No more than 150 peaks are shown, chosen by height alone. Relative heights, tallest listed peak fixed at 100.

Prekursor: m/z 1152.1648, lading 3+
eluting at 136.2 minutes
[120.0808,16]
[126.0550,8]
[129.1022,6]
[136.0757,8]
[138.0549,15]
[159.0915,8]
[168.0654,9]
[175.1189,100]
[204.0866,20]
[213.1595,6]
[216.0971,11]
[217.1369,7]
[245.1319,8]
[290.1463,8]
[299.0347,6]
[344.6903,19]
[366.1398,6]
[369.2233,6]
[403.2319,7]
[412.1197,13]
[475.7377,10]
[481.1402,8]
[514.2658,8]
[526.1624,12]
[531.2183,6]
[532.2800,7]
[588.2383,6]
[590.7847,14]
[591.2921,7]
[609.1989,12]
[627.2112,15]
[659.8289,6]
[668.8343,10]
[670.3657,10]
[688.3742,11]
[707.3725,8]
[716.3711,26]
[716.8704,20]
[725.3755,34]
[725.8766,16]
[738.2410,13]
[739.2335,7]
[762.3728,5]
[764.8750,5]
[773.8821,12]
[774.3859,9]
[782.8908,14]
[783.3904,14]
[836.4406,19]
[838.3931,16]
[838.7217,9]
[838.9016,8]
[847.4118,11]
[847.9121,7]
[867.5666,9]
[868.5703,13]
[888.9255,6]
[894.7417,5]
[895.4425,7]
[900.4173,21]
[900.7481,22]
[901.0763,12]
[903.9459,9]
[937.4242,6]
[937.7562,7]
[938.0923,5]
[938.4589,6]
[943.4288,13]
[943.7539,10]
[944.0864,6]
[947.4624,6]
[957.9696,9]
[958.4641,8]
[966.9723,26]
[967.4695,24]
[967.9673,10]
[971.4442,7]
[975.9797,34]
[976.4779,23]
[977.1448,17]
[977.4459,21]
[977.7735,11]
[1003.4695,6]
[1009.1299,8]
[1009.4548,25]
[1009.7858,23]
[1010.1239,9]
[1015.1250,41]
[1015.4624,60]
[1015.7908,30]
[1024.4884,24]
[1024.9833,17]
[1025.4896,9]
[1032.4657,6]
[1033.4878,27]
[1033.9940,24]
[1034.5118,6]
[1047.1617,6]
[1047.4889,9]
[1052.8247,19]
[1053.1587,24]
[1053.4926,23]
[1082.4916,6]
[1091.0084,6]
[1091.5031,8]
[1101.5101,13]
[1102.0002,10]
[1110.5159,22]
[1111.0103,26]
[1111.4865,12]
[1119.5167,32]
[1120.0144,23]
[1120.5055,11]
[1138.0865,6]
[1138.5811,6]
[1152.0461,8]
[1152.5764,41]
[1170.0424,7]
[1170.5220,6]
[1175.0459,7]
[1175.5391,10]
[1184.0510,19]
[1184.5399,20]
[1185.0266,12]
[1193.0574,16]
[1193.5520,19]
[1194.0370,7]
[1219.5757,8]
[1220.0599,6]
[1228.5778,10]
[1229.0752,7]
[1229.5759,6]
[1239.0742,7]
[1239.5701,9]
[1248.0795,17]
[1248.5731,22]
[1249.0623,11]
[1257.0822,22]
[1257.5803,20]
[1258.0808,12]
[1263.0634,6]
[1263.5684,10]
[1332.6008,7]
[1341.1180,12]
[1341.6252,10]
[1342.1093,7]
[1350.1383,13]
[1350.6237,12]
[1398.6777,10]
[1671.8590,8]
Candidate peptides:
1) M(+15.99)C(+47.98)INTEWGAFGDDGSLEDIRTEFDRELDR: 0.90
Monoisotopic mass: 3453.4725 Da
Intensity explained: 62%
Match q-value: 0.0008
Species: Mus musculus
Residues the ladder does not order: M1-C2, E6-W7, T21-E22, F23-D24, R25-E26
Matched peaks:
y1	175.12
y2	290.15
y3	403.23
y5	688.37
y5++	344.69
y7++	475.74
y9++	590.78
y10++	668.83
y11++	725.38
y12++	782.89
y13++	847.41
y14++	903.95
y15++	947.46
y16++	975.98
y17++	1033.49
y18++	1091.01
y19++	1119.52
y20++	1193.06
y21++	1228.58
y22++	1257.08
y26+++	1015.13
y27+++	1052.82
b2	299.03
b3	412.12
b4	526.16
b5	627.21
y4-H2O	514.27
y5-H2O	670.37
y10-H2O++	659.83
y11-H2O++	716.37
y12-H2O++	773.88
y14-NH3++	895.44
y15-H2O++	938.46
y16-H2O++	966.97
y17-H2O++	1024.49
y19-H2O++	1110.52
y20-H2O++	1184.05
y21-H2O++	1219.58
y21-NH3++	1220.06
y22-H2O++	1248.08
y23-H2O++	1341.12
b5-H2O	609.20
b6-H2O	738.24
b6-NH3	739.23
internal-NT	216.10
internal-NTEW	531.22
Imm-F	120.08
Imm-W	159.09
y9++ 13C	591.29
y11-H2O++ 13C	716.87
y11++ 13C	725.88
y12-H2O++ 13C	774.39
y12++ 13C	783.39
y13++ 13C	847.91
y16-H2O++ 13C	967.47
y16-H2O++ 13C2	967.97
y16++ 13C	976.48
y26+++ 13C	1015.46
y26+++ 13C2	1015.79
y17-H2O++ 13C	1024.98
y17-H2O++ 13C2	1025.49
y17++ 13C	1033.99
y27+++ 13C	1053.16
y27+++ 13C2	1053.49
y18++ 13C	1091.50
y19-H2O++ 13C	1111.01
y19++ 13C	1120.01
y20++ 13C	1193.55
y21++ 13C	1229.08
y21++ 13C2	1229.58
y22-H2O++ 13C	1248.57
y22++ 13C	1257.58
y22++ 13C2	1258.08
y23-H2O++ 13C	1341.63

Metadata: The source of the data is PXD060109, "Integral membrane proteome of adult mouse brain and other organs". In terms of species, the sample is from Mus musculus. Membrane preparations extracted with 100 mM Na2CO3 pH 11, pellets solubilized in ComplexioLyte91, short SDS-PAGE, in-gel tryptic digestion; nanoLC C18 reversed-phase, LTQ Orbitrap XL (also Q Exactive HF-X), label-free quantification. The protein sample was treated with trypsin for digestion.